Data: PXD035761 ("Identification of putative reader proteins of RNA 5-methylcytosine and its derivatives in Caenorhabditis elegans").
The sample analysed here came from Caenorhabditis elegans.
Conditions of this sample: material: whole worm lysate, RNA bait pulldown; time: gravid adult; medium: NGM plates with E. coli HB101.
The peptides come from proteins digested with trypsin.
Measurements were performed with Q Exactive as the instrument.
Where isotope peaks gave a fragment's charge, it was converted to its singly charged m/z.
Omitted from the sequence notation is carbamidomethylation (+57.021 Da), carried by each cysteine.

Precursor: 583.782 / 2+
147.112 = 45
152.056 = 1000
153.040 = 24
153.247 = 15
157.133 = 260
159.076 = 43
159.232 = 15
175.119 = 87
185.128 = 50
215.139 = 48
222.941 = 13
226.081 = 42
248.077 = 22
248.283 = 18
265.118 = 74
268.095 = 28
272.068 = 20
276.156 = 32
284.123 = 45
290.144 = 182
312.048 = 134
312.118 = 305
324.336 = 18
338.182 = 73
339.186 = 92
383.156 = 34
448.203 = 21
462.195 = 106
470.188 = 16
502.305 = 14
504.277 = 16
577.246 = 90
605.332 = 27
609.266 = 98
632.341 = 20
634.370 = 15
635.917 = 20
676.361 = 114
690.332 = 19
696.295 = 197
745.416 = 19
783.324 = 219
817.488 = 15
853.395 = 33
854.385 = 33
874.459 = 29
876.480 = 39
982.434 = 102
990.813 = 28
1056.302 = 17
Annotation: 157.133 is a2; 982.434 is y8; 577.246 is y5; 185.128 is b2; 147.112 is y1; 853.395 is y7; 276.156 is y2; 448.203 is y4; 690.332 is y6
Proposed sequence: AIEYLEGDEK (confidence 0.99)
Modifications: none; Calculated mass: 1165.5503 Da; Explained intensity: 16%; Backbone bonds with an ion: 7 of 9; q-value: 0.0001; Protein: Regulator of microtubule dynamics protein 1 (sup-35, Q9XWK6); Observed mass: 1165.549 Da; Stretches of unproven order: A1-I2, G7-D8